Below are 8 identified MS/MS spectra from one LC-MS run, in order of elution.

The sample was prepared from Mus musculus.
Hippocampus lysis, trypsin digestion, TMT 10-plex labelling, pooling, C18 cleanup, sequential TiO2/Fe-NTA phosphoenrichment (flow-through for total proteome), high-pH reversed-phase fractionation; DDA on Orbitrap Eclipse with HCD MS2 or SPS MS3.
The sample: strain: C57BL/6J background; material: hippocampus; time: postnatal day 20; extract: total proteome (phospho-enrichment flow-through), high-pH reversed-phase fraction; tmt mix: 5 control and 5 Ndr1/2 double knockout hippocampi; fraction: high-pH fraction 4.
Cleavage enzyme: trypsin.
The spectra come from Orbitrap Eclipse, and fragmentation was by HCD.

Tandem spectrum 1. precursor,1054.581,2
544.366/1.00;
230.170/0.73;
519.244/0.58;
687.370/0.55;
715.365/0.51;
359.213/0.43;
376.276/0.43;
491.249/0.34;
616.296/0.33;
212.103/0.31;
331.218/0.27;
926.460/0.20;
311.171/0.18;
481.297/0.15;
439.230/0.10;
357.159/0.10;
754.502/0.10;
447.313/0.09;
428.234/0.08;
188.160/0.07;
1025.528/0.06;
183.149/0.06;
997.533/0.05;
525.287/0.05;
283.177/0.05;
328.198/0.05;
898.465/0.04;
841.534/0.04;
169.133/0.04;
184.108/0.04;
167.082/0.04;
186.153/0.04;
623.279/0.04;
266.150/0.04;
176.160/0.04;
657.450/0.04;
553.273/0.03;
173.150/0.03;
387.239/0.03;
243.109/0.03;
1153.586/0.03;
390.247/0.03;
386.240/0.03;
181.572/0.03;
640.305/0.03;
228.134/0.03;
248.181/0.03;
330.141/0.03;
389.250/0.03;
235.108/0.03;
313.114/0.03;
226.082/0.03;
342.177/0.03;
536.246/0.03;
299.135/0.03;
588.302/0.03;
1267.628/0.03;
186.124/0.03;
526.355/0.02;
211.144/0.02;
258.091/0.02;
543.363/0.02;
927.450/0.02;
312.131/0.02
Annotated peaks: 376.276 (y1); 447.313 (y2); 544.366 (y3); 657.450 (y4); 754.502 (y5); 841.534 (y6); 359.213 (b1); 519.244 (b2); 616.296 (b3); 715.365 (b4); 926.460 (b6); 1025.528 (b7); 1153.586 (b8); 1267.628 (b9); 526.355 (y3-H2O); 331.218 (a1); 491.249 (a2); 588.302 (a3); 687.370 (a4); 898.465 (a6); 997.533 (a7); 183.149 (internal-PI-CO); 184.108 (internal-PN-CO); 211.144 (internal-PI); 212.103 (internal-PN); 228.134 (internal-VQ); 243.109 (internal-QN); 258.091 (internal-C(cam)P); 299.135 (internal-NSP); 311.171 (internal-VPN); 312.131 (internal-QNS-H2O); 330.141 (internal-QNS); 342.177 (internal-NVQ); 357.159 (internal-C(cam)PV); 439.230 (internal-PNVQ); 553.273 (internal-PNVQN); 640.305 (internal-PNVQNS); 230.170 (tag ion)
Peptide matches:
#1 (tmt)-EC(cam)PVPNVQNSPIPAK(tmt) (firm)

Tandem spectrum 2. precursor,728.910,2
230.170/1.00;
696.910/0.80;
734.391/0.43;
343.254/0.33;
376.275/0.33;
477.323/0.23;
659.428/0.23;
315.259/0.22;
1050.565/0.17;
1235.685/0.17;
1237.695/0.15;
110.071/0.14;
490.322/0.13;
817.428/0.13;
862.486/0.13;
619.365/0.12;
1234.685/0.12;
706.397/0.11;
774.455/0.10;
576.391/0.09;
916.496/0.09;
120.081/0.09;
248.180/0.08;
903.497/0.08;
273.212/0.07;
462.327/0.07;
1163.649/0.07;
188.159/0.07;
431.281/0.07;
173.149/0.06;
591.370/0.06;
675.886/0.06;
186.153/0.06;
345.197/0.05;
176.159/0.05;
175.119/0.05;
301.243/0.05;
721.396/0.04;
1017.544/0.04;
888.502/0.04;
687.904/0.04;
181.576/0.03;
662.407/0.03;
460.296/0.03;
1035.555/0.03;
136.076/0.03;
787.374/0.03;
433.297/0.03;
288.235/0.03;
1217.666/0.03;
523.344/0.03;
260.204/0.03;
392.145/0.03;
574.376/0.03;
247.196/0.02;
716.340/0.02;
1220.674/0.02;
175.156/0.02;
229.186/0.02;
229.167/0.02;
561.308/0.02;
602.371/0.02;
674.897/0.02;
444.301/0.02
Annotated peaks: 376.275 (y1); 477.323 (y2); 576.391 (y3); 343.254 (b1); 490.322 (b2); 619.365 (b3); 734.391 (b4); 460.296 (y2-NH3); 659.428 (y4-CH4SO); 706.397 (y4-NH3); 774.455 (y5-CH4SO); 903.497 (y6-CH4SO); 1050.565 (y7-CH4SO); 817.428 (b5-CH4SO); 916.496 (b6-CH4SO); 1017.544 (b7-CH4SO); 315.259 (a1); 462.327 (a2); 591.370 (a3); 696.910 (parent-CH4SO++); 392.145 (internal-FED); 120.081 (imm. F); 230.170 (tag ion)
Peptide matches:
#1 (tmt)-LFEDM(ox)VTK(tmt) (firm)

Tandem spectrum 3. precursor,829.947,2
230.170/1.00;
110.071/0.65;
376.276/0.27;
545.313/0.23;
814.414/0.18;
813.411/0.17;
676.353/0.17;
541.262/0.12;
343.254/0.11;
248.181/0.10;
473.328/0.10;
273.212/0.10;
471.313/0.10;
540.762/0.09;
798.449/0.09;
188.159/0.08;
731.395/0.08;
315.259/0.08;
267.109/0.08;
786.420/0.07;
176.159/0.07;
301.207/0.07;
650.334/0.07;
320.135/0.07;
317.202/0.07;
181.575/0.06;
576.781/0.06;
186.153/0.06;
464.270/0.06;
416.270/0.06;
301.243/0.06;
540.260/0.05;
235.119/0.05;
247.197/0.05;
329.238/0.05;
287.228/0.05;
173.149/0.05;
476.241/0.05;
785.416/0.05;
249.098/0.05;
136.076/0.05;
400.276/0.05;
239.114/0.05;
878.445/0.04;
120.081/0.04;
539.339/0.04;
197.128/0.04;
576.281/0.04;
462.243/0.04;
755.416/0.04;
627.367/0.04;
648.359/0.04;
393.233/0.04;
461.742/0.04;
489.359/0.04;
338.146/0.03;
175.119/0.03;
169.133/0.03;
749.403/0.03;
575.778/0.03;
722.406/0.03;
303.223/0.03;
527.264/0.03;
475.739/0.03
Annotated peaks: 376.276 (y1); 539.339 (y2); 343.254 (b1); 471.313 (b2); 731.395 (b4); 315.259 (a1); 136.076 (imm. Y); 230.170 (tag ion)
Peptide matches:
#1 (tmt)-LQMELM(ox)EYK(tmt) (good)

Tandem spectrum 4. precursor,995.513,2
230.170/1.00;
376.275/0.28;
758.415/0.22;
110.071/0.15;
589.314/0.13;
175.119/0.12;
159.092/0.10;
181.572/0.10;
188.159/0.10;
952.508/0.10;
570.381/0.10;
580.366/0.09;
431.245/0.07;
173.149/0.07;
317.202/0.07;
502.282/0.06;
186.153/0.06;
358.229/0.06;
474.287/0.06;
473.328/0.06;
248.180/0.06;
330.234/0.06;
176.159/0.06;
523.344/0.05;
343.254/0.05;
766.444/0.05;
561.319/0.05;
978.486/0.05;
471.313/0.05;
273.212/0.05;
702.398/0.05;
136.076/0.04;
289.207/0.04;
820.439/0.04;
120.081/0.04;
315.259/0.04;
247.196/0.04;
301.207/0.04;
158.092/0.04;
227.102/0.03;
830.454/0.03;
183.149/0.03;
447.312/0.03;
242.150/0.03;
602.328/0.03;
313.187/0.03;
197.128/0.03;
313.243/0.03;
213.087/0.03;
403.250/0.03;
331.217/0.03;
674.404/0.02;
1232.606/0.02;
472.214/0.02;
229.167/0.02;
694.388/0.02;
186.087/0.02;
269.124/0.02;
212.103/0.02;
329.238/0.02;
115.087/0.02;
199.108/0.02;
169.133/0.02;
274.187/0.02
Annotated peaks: 175.119 (y1); 602.328 (y5); 758.415 (y7); 317.202 (b1); 431.245 (b2); 502.282 (b3); 589.314 (b4); 702.398 (b5); 830.454 (b6); 1232.606 (b9); 158.092 (y1-NH3); 472.214 (y4-NH3); 289.207 (a1); 403.250 (a2); 474.287 (a3); 561.319 (a4); 674.404 (a5); 159.092 (imm. W); 230.170 (tag ion)
Peptide matches:
#1 (tmt)-SNASIQTWDGVLQGER (firm)

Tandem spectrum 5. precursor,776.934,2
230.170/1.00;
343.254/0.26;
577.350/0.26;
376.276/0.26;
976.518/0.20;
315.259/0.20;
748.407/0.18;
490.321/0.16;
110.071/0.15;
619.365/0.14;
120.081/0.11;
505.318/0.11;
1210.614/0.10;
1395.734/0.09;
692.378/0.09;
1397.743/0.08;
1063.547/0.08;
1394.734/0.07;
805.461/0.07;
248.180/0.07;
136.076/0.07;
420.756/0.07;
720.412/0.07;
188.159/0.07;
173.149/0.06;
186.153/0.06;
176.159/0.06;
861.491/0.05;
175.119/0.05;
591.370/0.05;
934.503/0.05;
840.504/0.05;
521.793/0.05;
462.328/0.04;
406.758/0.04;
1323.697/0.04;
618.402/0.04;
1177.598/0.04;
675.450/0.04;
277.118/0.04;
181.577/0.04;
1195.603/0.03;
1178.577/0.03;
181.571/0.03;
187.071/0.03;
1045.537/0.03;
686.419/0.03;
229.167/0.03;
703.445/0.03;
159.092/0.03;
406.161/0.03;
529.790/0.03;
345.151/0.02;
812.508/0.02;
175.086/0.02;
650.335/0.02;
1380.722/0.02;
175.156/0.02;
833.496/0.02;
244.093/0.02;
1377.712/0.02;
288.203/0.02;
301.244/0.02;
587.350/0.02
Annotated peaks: 376.276 (y1); 577.350 (y3); 692.378 (y4); 805.461 (y5); 934.503 (y6); 1210.614 (y8); 343.254 (b1); 490.321 (b2); 619.365 (b3); 748.407 (b4); 861.491 (b5); 976.518 (b6); 1063.547 (b7); 1177.598 (b8); 1045.537 (b7-H2O); 315.259 (a1); 462.328 (a2); 591.370 (a3); 720.412 (a4); 833.496 (a5); 277.118 (internal-FE); 406.161 (internal-FEE); 120.081 (imm. F); 230.170 (tag ion)
Peptide matches:
#1 (tmt)-LFEELDSNK(tmt) (firm)

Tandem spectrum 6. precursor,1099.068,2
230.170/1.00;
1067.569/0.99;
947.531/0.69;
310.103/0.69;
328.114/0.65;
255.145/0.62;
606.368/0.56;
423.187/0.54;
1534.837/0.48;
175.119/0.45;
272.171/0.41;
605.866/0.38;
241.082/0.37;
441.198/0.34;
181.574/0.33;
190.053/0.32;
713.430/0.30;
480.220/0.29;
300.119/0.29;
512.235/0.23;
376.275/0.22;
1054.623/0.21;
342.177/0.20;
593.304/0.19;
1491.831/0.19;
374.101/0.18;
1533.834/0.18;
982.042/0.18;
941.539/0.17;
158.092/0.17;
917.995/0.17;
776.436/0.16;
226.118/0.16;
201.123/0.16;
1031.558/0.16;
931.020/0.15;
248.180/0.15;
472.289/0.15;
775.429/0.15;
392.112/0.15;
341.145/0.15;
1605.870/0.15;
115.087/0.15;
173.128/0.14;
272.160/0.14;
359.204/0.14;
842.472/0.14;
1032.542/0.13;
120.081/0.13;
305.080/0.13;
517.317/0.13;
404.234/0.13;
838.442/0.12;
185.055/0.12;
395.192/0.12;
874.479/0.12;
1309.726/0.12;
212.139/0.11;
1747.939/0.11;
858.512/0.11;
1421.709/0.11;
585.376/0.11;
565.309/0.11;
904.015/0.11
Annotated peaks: 175.119 (y1); 272.171 (y2); 359.204 (y3); 472.289 (y4); 585.376 (y5); 713.430 (y6); 842.472 (y7); 941.539 (y8); 1054.623 (y9); 605.866 (y10++); 190.053 (b1); 305.080 (b2); 392.112 (b3); 158.092 (y1-NH3); 255.145 (y2-NH3); 342.177 (y3-NH3); 1533.834 (y13-NH3); 241.082 (b2-CH4SO); 328.114 (b3-CH4SO); 374.101 (b3-H2O); 441.198 (b4-CH4SO); 512.235 (b5-CH4SO); 272.160 (internal-SLA); 341.145 (internal-PQD); 606.368 (y10++ isotope)
Peptide matches:
#1 (ac)-M(ox)DSLAAPQDRLVEQLLSPR (firm)

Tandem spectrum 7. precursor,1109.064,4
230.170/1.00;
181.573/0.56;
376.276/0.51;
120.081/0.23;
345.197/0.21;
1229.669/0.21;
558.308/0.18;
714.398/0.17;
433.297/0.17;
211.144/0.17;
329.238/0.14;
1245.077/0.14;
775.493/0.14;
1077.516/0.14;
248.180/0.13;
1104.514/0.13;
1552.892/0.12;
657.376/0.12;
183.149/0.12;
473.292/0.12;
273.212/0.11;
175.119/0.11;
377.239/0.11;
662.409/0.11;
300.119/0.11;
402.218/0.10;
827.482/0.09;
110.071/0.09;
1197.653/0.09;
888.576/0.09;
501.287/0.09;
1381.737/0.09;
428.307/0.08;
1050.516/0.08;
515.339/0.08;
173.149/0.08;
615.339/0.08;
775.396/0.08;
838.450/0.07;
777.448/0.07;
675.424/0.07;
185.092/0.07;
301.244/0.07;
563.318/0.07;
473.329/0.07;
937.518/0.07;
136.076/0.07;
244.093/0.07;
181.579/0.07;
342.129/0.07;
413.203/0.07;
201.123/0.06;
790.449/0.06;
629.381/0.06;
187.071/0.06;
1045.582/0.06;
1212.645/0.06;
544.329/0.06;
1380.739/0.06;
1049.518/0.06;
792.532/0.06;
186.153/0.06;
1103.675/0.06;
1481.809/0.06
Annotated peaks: 376.276 (y1); 1229.669 (y8); 615.339 (y8++); 1552.892 (y11); 345.197 (b1); 402.218 (b2); 501.287 (b3); 558.308 (b4); 657.376 (b5); 714.398 (b6); 827.482 (b7); 1212.645 (y8-NH3); 473.292 (a3); 629.381 (a5); 342.129 (internal-PED); 120.081 (imm. F); 230.170 (tag ion)
Peptide matches:
#1 (tmt)-DGVGVGISC(cam)MAQDC(cam)PLRTPEDFVFPLLPNEELRDK(tmt) (good)

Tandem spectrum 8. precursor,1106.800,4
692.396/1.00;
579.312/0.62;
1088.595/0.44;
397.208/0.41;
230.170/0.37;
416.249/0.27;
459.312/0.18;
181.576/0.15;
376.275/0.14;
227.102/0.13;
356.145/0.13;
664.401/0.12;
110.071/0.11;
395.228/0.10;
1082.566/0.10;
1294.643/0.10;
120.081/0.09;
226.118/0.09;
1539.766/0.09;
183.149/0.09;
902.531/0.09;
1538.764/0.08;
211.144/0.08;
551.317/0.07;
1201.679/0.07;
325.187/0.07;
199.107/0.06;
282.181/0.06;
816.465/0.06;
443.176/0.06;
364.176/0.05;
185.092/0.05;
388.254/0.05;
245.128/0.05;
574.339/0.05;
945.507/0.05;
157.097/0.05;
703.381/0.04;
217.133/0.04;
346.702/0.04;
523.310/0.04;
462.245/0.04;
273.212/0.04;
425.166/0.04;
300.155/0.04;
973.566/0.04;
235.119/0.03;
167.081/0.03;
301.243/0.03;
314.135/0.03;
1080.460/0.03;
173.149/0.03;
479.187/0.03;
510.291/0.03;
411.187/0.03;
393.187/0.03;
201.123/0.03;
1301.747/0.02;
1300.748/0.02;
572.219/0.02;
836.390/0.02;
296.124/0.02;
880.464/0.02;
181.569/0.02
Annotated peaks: 376.275 (y1); 523.310 (y2); 880.464 (y5); 416.249 (b1); 579.312 (b2); 692.396 (b3); 902.531 (b5); 973.566 (b6); 1088.595 (b7); 1201.679 (b8); 1300.748 (b9); 459.312 (y2-CH4SO); 574.339 (y3-CH4SO); 703.381 (y4-CH4SO); 816.465 (y5-CH4SO); 945.507 (y6-CH4SO); 1082.566 (y7-CH4SO); 1294.643 (y9-CH4SO); 1538.764 (y11-CH4SO); 388.254 (a1); 551.317 (a2); 664.401 (a3); 157.097 (internal-PS-CO); 167.081 (internal-PS-H2O); 183.149 (internal-IP-CO); 185.092 (internal-PS); 199.107 (internal-PE-CO); 211.144 (internal-IP); 217.133 (internal-FP-CO); 226.118 (internal-PQ); 227.102 (internal-PE); 235.119 (internal-HP); 245.128 (internal-FP); 282.181 (internal-PLA); 296.124 (internal-SPE-H2O); 300.155 (internal-LAD); 314.135 (internal-SPE); 325.187 (internal-PQV); 356.145 (internal-PEE); 397.208 (internal-PLAD); 411.187 (internal-PSPE); 443.176 (internal-SPEE); 462.245 (internal-PQVH); 479.187 (internal-PDHE); 510.291 (internal-PLADL); 572.219 (internal-PEESE); 110.071 (imm. H); 120.081 (imm. F); 230.170 (tag ion); 1301.747 (b9 isotope); 1539.766 (y11-CH4SO isotope)
Peptide matches:
#1 (tmt)-WYIPLADLVFPSPEESEASPQVHPFPDHELEDM(ox)K(tmt) (good)